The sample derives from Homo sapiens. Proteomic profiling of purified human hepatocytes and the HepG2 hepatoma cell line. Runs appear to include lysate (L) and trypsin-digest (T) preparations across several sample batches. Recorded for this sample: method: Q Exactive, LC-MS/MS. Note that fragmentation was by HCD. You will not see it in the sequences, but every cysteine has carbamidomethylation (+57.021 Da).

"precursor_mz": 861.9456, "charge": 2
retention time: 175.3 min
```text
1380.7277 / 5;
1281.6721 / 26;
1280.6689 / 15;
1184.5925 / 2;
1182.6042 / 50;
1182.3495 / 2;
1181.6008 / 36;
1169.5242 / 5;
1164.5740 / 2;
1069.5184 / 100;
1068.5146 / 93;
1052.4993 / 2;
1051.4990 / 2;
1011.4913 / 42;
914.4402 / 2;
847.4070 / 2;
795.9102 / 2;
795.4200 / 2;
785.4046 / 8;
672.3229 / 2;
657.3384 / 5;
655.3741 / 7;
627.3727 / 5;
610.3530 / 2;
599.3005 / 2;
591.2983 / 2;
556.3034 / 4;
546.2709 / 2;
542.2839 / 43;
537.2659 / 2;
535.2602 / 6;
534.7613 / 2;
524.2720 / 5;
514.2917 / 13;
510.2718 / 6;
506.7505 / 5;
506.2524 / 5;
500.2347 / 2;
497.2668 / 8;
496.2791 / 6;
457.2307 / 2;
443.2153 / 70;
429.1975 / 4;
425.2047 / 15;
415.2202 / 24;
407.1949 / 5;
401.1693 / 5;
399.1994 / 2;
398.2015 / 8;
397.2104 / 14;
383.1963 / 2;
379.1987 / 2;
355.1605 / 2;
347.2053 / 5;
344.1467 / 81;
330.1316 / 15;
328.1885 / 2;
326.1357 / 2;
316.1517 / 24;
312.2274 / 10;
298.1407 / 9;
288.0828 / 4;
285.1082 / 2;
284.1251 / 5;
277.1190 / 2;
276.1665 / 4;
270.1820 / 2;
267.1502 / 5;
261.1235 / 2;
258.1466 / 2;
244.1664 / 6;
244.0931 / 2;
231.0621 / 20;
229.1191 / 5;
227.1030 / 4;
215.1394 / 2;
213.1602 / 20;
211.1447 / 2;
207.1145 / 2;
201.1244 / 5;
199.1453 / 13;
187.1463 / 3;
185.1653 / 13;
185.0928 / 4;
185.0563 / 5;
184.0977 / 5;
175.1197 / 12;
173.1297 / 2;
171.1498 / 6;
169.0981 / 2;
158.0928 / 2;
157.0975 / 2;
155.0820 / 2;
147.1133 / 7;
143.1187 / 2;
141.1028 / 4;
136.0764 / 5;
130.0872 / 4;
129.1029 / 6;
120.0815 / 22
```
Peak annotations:
| m/z | ion |
|---|---|
| 175.1197 | y1 |
| 276.1665 | y2 |
| 347.2053 | y3 |
| 510.2718 | y4 |
| 657.3384 | y5 |
| 785.4046 | y6 |
| 914.4402 | y7 |
| 1011.4913 | y8 |
| 506.2524 | y8^2 |
| 1068.5146 | y9 |
| 534.7613 | y9^2 |
| 1181.6008 | y10 |
| 591.2983 | y10^2 |
| 1280.6689 | y11 |
| 231.0621 | b2 |
| 344.1467 | b3 |
| 443.2153 | b4 |
| 542.2839 | b5 |
| 655.3741 | b6 |
| 158.0928 | y1-NH3 |
| 1164.5740 | y10-NH3 |
| 795.4200 | y14-H2O^2 |
| 795.9102 | y14-NH3^2 |
| 326.1357 | b3-H2O |
| 425.2047 | b4-H2O |
| 524.2720 | b5-H2O |
| 316.1517 | a3 |
| 415.2202 | a4 |
| 514.2917 | a5 |
| 627.3727 | a6 |
| 155.0820 | GP internal |
| 171.1498 | VV-CO internal |
| 185.1653 | IV-CO internal |
| 199.1453 | VV internal |
| 201.1244 | DI-CO internal |
| 213.1602 | IV internal |
| 227.1030 | PE internal |
| 229.1191 | DI internal |
| 270.1820 | VLG internal |
| 284.1251 | GPE internal |
| 312.2274 | IVV internal |
| 328.1885 | DIV internal |
| 355.1605 | PEQ internal |
| 397.2104 | LGPE internal |
| 120.0815 | immonium F |
| 136.0764 | immonium Y |
| 506.7505 | y8^2+i |
| 1069.5184 | y9+i |
| 1182.6042 | y10+i |
First choice: N[+0.9840]DIVVLGPEQFYATR
Confidence: almost certain, 99%
Precursor error: +8.2 ppm
Protein match: Serum paraoxonase/lactonase 3 (PON3, Q15166)
Residues: 167-181
Neutral mass: 1721.877 Da